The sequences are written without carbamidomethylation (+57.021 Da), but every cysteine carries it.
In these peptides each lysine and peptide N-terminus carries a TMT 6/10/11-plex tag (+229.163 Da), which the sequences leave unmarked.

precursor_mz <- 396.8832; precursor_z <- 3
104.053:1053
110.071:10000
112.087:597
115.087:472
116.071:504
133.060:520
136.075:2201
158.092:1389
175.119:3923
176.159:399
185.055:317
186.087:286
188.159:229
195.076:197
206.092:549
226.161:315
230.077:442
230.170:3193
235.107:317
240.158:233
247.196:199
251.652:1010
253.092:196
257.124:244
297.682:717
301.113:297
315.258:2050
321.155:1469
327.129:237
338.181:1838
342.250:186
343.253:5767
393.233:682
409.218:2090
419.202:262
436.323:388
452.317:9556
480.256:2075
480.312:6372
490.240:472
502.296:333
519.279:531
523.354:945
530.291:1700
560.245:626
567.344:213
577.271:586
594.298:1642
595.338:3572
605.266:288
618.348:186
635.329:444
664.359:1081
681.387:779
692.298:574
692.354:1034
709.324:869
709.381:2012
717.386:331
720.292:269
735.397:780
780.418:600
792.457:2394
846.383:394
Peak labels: 175.119: y1; 338.181: y2; 409.218: y3; 480.256: y4; 594.298: y5; 709.324: y6; 846.383: y7; 343.253: b1; 480.312: b2; 595.338: b3; 709.381: b4; 780.418: b5; 158.092: y1-NH3; 321.155: y2-NH3; 577.271: y5-NH3; 692.298: y6-NH3; 692.354: b4-NH3; 315.258: a1; 452.317: a2; 567.344: a3; 681.387: a4; 186.087: int. NA; 230.077: int. DN; 235.107: int. AY; 253.092: int. HD; 257.124: int. NAA; 301.113: int. DNA; 110.071: immonium H; 112.087: immonium R-NH3; 136.075: immonium Y; 230.170: cleaved tag
Best match: LHDNAAYR
Probability correct: 99%
Next best: none
Mods: only the fixed ones; Calculated mass: 1187.6250 Da; Share of listed intensity explained: 78%; Bond coverage: 7 of 7; From protein: Spectrin beta chain (NEMVEDRAFT_v1g165235, A7S1C0); Taxon: Nematostella vectensis; Neutral mass: 1187.628 Da

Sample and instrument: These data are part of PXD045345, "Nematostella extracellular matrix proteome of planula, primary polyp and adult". Origin (species): Nematostella vectensis. Proteins were subjected to digestion with trypsin. Instrument: Q Exactive.